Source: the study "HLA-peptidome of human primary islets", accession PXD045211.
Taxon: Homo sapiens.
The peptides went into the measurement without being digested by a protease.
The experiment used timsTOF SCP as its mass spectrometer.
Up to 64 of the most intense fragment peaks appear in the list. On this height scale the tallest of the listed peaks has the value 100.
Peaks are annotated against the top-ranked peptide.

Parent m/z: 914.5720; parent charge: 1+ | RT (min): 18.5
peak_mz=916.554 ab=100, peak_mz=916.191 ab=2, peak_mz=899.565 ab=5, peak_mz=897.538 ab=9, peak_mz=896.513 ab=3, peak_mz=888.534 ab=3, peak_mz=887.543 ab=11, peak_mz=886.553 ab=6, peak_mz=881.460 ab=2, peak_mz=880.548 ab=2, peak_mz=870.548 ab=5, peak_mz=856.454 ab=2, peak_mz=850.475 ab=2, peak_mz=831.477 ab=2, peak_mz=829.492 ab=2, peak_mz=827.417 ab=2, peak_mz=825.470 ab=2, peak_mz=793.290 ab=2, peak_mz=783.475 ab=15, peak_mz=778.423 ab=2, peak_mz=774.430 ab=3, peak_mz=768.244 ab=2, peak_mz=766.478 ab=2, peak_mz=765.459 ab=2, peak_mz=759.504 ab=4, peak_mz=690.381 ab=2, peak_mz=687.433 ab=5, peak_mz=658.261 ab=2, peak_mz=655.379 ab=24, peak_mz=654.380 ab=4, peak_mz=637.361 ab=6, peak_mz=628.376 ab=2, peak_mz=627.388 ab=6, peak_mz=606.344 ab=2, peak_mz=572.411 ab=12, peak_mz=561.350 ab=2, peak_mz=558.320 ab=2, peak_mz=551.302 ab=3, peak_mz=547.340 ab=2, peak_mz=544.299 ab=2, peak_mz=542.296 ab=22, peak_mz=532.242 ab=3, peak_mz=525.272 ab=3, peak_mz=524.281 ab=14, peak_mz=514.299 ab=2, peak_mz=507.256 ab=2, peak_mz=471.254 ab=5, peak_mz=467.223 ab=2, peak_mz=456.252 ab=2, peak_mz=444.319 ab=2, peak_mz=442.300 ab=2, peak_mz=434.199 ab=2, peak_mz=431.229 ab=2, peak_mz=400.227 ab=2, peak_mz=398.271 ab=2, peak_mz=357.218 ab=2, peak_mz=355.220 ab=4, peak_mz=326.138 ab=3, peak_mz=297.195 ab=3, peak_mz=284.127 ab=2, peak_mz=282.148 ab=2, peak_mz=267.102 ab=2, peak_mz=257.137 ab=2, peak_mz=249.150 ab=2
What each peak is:
444.32 y_4
572.41 y_5 +K
687.43 y_6 +D
471.25 b_4
542.30 b_5 +A
655.38 b_6 +L
783.48 b_7 +K
524.28 b_5-H2O
525.27 b_5-NH3
637.36 b_6-H2O
765.46 b_7-H2O
514.30 a_5
627.39 a_6
897.54 prec-NH3
357.22 internal LDK
Putative peptide: NLDKALKL
Match confidence: 99%
Modified residues: none; Monoisotopic mass: 913.5597 Da; Precursor mass error: +5.5 ppm; Explained intensity: 37%; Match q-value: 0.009; Observed mass: 913.565 Da